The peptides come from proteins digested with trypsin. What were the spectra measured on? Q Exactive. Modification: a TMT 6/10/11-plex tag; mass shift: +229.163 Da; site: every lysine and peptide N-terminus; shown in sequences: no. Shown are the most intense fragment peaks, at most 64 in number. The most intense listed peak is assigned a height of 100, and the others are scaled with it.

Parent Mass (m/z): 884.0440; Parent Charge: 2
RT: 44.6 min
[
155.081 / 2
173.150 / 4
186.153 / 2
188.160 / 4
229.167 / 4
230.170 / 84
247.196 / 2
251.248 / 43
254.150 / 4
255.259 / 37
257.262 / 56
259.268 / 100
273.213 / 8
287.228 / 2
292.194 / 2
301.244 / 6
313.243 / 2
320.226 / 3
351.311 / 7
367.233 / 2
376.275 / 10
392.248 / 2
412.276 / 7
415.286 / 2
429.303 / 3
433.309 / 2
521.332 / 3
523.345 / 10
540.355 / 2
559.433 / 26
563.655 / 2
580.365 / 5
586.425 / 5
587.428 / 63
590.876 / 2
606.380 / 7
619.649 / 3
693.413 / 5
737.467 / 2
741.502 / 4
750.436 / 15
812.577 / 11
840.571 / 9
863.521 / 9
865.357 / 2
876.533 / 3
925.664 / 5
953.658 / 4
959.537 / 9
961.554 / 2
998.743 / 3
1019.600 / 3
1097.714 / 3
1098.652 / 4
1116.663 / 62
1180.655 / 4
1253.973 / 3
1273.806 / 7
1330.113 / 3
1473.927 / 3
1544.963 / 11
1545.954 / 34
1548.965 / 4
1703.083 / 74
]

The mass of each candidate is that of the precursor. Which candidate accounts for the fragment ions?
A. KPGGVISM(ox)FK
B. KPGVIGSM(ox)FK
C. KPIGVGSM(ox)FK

B fits best. The b and y ions that match come to 6 for A, 8 for B and 6 for C.

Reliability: confident
Interpreted peaks: 230.170 = whole tag, 376.275 = y1, 523.345 = y2, 540.355 = b7-H2O(2+), 559.433 = a1, 587.428 = b1, 606.380 = y3-CH4SO, 693.413 = y4-CH4SO, 741.502 = b3, 750.436 = y5-CH4SO, 812.577 = a4, 840.571 = b4, 863.521 = y6-CH4SO, 925.664 = a5, 953.658 = b5, 1097.714 = b7, 1116.663 = y9-CH4SO, 1180.655 = y9